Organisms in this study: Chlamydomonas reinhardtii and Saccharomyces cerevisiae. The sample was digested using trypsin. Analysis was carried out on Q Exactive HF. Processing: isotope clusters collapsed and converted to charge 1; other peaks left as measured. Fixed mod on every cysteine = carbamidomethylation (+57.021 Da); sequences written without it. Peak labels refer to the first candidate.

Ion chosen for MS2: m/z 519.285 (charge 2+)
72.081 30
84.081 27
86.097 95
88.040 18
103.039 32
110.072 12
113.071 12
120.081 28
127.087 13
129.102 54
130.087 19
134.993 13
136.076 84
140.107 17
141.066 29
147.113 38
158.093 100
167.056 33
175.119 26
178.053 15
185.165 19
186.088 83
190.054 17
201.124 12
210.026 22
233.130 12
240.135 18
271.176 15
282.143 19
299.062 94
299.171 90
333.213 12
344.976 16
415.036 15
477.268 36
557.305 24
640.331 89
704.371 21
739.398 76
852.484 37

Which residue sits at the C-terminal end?
Residue: lysine (K).

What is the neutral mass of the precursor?
1036.555 Da, which is the difference m/z − 1.00728 multiplied by 2.

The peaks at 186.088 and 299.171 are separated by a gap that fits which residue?
Between the peaks lies a gap of 113.083, matching leucine or isoleucine (L/I), for which the residue mass is 113.084.

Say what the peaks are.
y1 147.113 | y3 333.213 | y5 477.268 | y6 640.331 | y7 739.398 | y8 852.484 | b2 186.088 | b3 299.171 | y1-H2O 129.102 | y1-NH3 130.087 | b3-NH3 282.143 | a2 158.093 | a3 271.176 | immonium V 72.081 | immonium K-NH3 84.081 | immonium L/I 86.097 | immonium Y 136.076

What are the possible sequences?
NALVYGSSVK
Conf.: 0.99

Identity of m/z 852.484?
The signal at m/z 852.484 corresponds to y8, namely the last 8 residues (LVYGSSVK), charge 1+.

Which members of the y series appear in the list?
y1, y3, y5, y6, y7 and y8.

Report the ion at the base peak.
m/z 158.093 = a2; the first 2 residues (NA), charge 1+, minus CO.

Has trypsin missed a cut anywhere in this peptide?
Missed sites: 0.